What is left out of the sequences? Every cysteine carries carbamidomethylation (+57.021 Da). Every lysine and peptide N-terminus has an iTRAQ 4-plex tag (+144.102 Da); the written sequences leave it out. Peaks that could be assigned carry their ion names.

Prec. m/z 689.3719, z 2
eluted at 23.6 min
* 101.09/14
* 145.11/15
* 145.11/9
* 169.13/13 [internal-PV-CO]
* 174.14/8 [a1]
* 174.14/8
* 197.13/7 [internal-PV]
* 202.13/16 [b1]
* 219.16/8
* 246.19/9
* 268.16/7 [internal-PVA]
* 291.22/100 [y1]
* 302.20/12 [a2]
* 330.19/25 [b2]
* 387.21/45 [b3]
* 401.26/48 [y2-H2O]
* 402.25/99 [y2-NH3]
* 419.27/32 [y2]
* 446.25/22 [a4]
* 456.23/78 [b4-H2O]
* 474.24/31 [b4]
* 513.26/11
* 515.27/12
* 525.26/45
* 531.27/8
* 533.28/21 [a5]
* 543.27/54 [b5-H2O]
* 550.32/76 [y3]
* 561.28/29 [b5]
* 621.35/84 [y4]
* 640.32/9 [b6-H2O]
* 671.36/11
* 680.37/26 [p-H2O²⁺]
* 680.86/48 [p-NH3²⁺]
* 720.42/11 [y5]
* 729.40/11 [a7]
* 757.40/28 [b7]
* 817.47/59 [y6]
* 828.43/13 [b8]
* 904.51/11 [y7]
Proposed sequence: GQGSSPVAMQK - 99%
Modified residues: only the fixed ones; Formula: C52[13C]6H100N16[15N]2O18S; Intensity explained: 87%; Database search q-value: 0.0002; Protein: Vinculin (VCL, P18206); Protein positions: 342-352; Protein's organism: Homo sapiens; Neutral mass: 1376.729 Da

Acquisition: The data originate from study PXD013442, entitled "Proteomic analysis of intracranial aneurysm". Sample: Homo sapiens. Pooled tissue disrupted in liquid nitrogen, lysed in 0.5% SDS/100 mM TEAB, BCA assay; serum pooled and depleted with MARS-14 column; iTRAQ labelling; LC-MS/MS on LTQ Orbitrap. Digestion protease: trypsin. The instrument was LTQ Orbitrap, and the fragmentation method was HCD.